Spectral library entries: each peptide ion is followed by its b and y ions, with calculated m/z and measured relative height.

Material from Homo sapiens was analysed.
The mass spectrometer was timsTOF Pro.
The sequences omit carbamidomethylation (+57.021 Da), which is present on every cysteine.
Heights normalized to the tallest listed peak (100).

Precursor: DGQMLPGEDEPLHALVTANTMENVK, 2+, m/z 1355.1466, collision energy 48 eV
432.155 (10.75) (b4)
545.239 (10.75) (b5)
620.307 (11.83) (y5)
642.292 (29.03) (b6)
699.313 (10.75) (b7)
721.355 (100.00) (y6)
943.383 (47.31) (b9)
1072.425 (10.75) (b10)

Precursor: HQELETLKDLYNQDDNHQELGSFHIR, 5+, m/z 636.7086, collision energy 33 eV
266.125 (56.15) (b2)
288.203 (42.31) (y2)
319.151 (41.53) (b5^2)
358.696 (46.92) (y6^2)
395.167 (16.92) (b3)
415.238 (31.54) (y7^2)
425.262 (62.30) (y3)
426.217 (16.92) (b7^2)
508.251 (52.29) (b4)
547.777 (98.44) (b9^2)
572.330 (47.68) (y4)
604.320 (59.23) (b10^2)
612.318 (7.69) (y10^2)
637.294 (86.13) (b5)
659.362 (53.86) (y5)
669.339 (39.99) (y11^2)
716.384 (100.00) (y6)
726.853 (8.46) (y12^2)
738.342 (33.08) (b6)
742.873 (22.30) (b12^2)
784.366 (66.16) (y13^2)
829.468 (10.00) (y7)
848.395 (46.14) (y14^2)
851.426 (18.46) (b7)
905.417 (43.85) (y15^2)
921.929 (26.93) (b15^2)
958.510 (20.00) (y8)
978.950 (36.16) (b16^2)
979.521 (30.00) (b8)
986.948 (24.61) (y16^2)
1086.569 (50.00) (y9)
1101.004 (11.54) (y18^2)
1695.783 (7.69) (y14)

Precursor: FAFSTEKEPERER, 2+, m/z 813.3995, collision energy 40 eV
460.263 (70.02) (y3)
554.261 (100.00) (b5)
589.305 (87.16) (y4)
683.304 (57.13) (b6)
686.358 (55.71) (y5)
815.401 (100.00) (y6)
940.441 (48.56) (b8)
1451.680 (17.14) (b12)

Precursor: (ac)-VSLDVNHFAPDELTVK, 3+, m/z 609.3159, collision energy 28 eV
229.118 (55.42) (b2)
246.181 (63.53) (y2)
347.229 (68.90) (y3)
401.221 (72.95) (y7^2)
404.203 (60.79) (b7^2)
457.229 (27.03) (b4)
460.313 (86.47) (y4)
578.803 (67.58) (y10^2)
589.356 (44.60) (y5)
635.825 (39.18) (y11^2)
685.359 (35.13) (y12^2)
742.873 (87.84) (y13^2)
790.883 (100.00) (b14^2)
799.415 (77.05) (y14^2)
801.435 (54.05) (y7)
807.400 (13.51) (b7)
872.472 (83.79) (y8)
1019.541 (14.87) (y9)
1025.505 (13.51) (b9)
1270.643 (44.60) (y11)

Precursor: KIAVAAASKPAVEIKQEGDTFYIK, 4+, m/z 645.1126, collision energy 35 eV
242.186 (43.85) (b2)
260.197 (100.00) (y2)
313.223 (38.60) (b3)
412.292 (10.53) (b4)
423.260 (40.36) (y3)
483.329 (65.77) (b5)
554.348 (42.99) (b12^2)
554.366 (45.61) (b6)
570.329 (28.08) (y4)
614.814 (51.76) (y10^2)
618.869 (66.65) (b13^2)
625.403 (39.48) (b7)
671.356 (56.15) (y11^2)
671.376 (36.84) (y5)
712.435 (28.08) (b8)
739.459 (32.45) (b15^2)
785.412 (40.36) (y13^2)
786.403 (75.44) (y6)
820.930 (19.30) (y14^2)
840.530 (8.77) (b9)
843.425 (54.39) (y7)
869.457 (21.92) (y15^2)
933.504 (38.60) (y16^2)
972.467 (30.71) (y8)
977.020 (27.20) (y17^2)
1004.557 (9.65) (b20^2)
1012.539 (57.03) (y18^2)
1083.576 (59.67) (y20^2)
1100.526 (36.84) (y9)
1228.621 (53.52) (y10)
1236.731 (12.28) (b13)
1341.705 (9.65) (y11)
1470.747 (29.83) (y12)

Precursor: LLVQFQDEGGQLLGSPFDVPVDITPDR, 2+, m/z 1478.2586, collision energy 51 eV
227.175 (51.32) (b2)
290.146 (28.96) (y2)
387.199 (32.89) (y3)
488.246 (100.00) (y4)
716.357 (90.77) (y6)
844.456 (64.45) (b7)
912.479 (60.55) (y8)
1087.542 (15.78) (b10)
1126.574 (28.96) (y10)
1215.600 (14.48) (b11)
1370.695 (28.96) (y12)
1498.790 (44.73) (b14)
1514.749 (26.32) (y14)

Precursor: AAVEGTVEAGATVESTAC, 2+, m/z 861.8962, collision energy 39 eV
250.086 (56.25) (y2)
371.193 (46.88) (b4)
438.165 (92.19) (y4)
529.262 (76.56) (b6)
567.208 (37.50) (y5)
666.276 (76.56) (y6)
757.373 (100.00) (b8)
767.324 (78.12) (y7)
885.431 (65.62) (b10)
956.468 (34.38) (b11)
966.420 (15.62) (y10)
1095.462 (37.50) (y11)

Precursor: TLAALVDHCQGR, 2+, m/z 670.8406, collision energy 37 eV
215.139 (38.11) (b2)
232.140 (25.98) (y2)
286.176 (100.00) (b3)
357.213 (70.70) (b4)
360.199 (18.79) (y3)
470.297 (32.06) (b5)
520.230 (67.38) (y4)
657.289 (94.48) (y5)
772.315 (90.62) (y6)
821.452 (17.13) (b8)
871.384 (36.47) (y7)
981.482 (12.71) (b9)
984.468 (51.95) (y8)
1055.505 (29.83) (y9)
1126.542 (6.08) (y10)

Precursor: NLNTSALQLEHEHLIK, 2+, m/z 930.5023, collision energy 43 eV
443.225 (11.96) (b4)
510.340 (11.96) (y4)
530.257 (26.10) (b5)
601.294 (100.00) (b6)
639.382 (44.56) (y5)
714.378 (47.83) (b7)
776.441 (10.87) (y6)
1018.568 (54.35) (y8)
1487.724 (41.31) (b13)

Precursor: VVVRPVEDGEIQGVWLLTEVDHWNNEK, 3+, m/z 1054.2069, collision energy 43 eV
199.144 (85.35) (b2)
414.193 (56.10) (y6^2)
454.314 (34.16) (b4)
504.241 (100.00) (y4)
521.241 (54.88) (y8^2)
585.762 (29.27) (y9^2)
597.330 (50.00) (b11^2)
636.286 (75.59) (y10^2)
650.435 (29.27) (b6)
661.359 (12.19) (b12^2)
689.870 (53.66) (b13^2)
690.321 (60.99) (y5)
692.828 (29.27) (y11^2)
739.404 (48.78) (b14^2)
749.370 (73.19) (y12^2)
827.379 (52.44) (y6)
832.444 (45.12) (b15^2)
842.410 (12.19) (y13^2)
888.986 (64.65) (b16^2)
891.944 (13.42) (y14^2)
894.504 (93.90) (b8)
942.406 (12.19) (y7)
984.484 (15.86) (y16^2)
996.052 (30.49) (b18^2)
1080.568 (12.19) (b10)
1193.652 (34.16) (b11)
1271.565 (15.86) (y10)
1329.190 (28.05) (b23^2)
1384.649 (25.61) (y11)
1481.738 (43.90) (y25^2)

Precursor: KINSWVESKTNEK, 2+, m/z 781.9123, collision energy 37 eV
276.155 (39.84) (y2)
356.229 (44.73) (b3)
390.198 (48.78) (y3)
443.261 (56.10) (b4)
491.246 (100.00) (y4)
629.341 (46.34) (b5)
728.409 (59.33) (b6)
835.416 (26.83) (y7)
857.452 (47.14) (b7)
934.484 (8.13) (y8)
944.484 (20.32) (b8)
1321.638 (21.14) (y11)

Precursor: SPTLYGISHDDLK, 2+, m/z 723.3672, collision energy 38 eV
260.197 (43.58) (y2)
286.140 (54.88) (b3)
375.224 (26.66) (y3)
399.224 (43.58) (b4)
490.251 (57.42) (y4)
562.287 (43.58) (b5)
619.309 (29.74) (b6)
627.310 (46.14) (y5)
714.342 (38.96) (y6)
732.393 (32.81) (b7)
819.425 (16.92) (b8)
827.426 (10.77) (y7)
884.447 (100.00) (y8)
956.484 (5.13) (b9)
1047.510 (84.08) (y9)
1071.510 (15.89) (b10)
1160.595 (18.97) (y10)
1186.537 (17.94) (b11)
1261.642 (5.64) (y11)

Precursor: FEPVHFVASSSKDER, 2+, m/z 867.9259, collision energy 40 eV
277.118 (32.32) (b2)
304.162 (54.54) (y2)
419.188 (30.30) (y3)
473.239 (29.30) (b4)
610.298 (48.49) (b5)
721.348 (39.40) (y6)
757.367 (10.10) (b6)
808.380 (100.00) (y7)
856.435 (26.27) (b7)
879.417 (10.10) (y8)
978.485 (12.12) (y9)
1125.553 (40.41) (y10)
1431.690 (53.52) (b13)